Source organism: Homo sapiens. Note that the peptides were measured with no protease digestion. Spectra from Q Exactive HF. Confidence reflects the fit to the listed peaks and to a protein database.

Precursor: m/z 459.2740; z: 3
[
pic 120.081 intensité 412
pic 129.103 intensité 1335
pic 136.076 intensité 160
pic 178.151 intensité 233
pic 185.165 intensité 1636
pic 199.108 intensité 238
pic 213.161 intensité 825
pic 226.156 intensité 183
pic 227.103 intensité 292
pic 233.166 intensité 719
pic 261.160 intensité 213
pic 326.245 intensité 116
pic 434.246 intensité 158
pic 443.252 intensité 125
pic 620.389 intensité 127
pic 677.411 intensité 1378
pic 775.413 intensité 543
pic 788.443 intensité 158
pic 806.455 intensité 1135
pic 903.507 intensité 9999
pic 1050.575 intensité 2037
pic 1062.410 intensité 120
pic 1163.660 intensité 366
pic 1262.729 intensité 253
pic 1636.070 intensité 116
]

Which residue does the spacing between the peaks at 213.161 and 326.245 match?
Between the peaks lies a gap of 113.084, matching leucine or isoleucine (L/I), for which the residue mass is 113.084.

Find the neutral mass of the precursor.
First m/z − 1.00728, then × 3: 1374.800 Da.

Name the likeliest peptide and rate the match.
IVLFPEGGFLRK
Chance of being right: 0.99
Competing matches: none in contention

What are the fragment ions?
imm(F) 120.081
y1-H2O+ 129.103
a2+ 185.165
internal PE-CO 199.108
b2+ 213.161
internal PE 227.103
internal LF-CO 233.166
internal LF 261.160
b3+ 326.245
y8-H2O++ 443.252
y5+ 620.389
y6+ 677.411
y7-H2O+ 788.443
y7+ 806.455
y8+ 903.507
y9+ 1050.575
y10+ 1163.660
y11+ 1262.729

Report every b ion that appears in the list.
b2 and b3.

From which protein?
Acyl-CoA:lysophosphatidylglycerol acyltransferase 1 (LPGAT1, Q92604), residues 179 to 190.

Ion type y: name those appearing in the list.
y5, y6, y7, y8, y9, y10 and y11.

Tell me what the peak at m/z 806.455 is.
The annotation at m/z 806.455 is y7+, which stands for the last 7 residues (EGGFLRK), charge 1+.